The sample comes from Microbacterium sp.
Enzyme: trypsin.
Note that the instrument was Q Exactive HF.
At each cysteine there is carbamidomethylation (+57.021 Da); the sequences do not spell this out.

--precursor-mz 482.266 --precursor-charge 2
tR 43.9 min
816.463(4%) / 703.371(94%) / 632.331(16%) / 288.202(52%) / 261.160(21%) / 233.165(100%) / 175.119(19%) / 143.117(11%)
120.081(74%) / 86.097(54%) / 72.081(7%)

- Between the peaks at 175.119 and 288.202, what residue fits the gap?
  The match is leucine or isoleucine (L/I): gap 113.083, residue mass 113.084.

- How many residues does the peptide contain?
  The peptide is 8 residues long.

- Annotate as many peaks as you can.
  a2 (233.165) | y6 (703.371) | imm. F (120.081) | imm. L/I (86.097) | y2 (288.202) | b2 (261.160) | y1 (175.119) | y5 (632.331) | y7 (816.463)

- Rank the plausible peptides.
  * FIATQDIR: high, 99%

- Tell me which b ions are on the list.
  b2.

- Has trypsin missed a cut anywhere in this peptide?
  It has none.

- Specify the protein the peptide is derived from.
  CDP-glycerol glycerophosphotransferase family protein (NMQ05_11555, A0ACD4B2J5, Microbacterium maritypicum), residues 107 to 114; number of other genes with the same peptide: 3.